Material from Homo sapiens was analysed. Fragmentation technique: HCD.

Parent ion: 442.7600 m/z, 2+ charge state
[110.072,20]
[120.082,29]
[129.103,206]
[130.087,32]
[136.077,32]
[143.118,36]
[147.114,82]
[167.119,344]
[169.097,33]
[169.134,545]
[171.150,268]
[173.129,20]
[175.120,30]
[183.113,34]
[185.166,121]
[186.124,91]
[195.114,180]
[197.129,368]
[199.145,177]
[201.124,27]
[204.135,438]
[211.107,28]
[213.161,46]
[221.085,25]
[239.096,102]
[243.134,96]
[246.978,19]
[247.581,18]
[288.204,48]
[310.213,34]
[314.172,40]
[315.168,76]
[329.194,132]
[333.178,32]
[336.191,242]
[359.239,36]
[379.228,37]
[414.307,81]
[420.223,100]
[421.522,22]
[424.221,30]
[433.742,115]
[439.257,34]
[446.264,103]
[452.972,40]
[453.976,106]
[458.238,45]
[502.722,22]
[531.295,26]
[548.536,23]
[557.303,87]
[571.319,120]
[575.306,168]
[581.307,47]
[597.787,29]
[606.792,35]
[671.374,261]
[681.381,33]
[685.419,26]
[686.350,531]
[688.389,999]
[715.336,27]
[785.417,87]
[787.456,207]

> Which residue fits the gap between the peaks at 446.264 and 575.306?
Observed difference: 129.042. Matching residue: glutamate (E). Residue mass: 129.043.

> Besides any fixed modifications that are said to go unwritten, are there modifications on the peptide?
No modifications to list.

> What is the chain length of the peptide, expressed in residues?
8 residues in total.

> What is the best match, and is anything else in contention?
PVLELEGK
Match probability: 0.99
Close rivals: nothing close

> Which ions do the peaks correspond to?
y1-H2O	129.103
y1-NH3	130.087
y1	147.114
a2	169.134
internal VL-CO	185.166
y2-H2O	186.124
b2	197.129
y2	204.135
internal VL	213.161
internal LE	243.134
b3	310.213
y3-H2O	315.168
y3	333.178
b4	439.257
y4	446.264
y5	575.306
b6	681.381
y6	688.389
y7	787.456

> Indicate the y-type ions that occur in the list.
y1, y2, y3, y4, y5, y6 and y7.

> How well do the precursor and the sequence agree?
Referenced to the computed m/z of 442.7580, the error is +4.5 ppm.

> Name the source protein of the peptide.
Adenylyl cyclase-associated protein 2 (CAP2, P40123), residues 323 to 330.

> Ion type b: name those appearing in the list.
b2, b3, b4 and b6.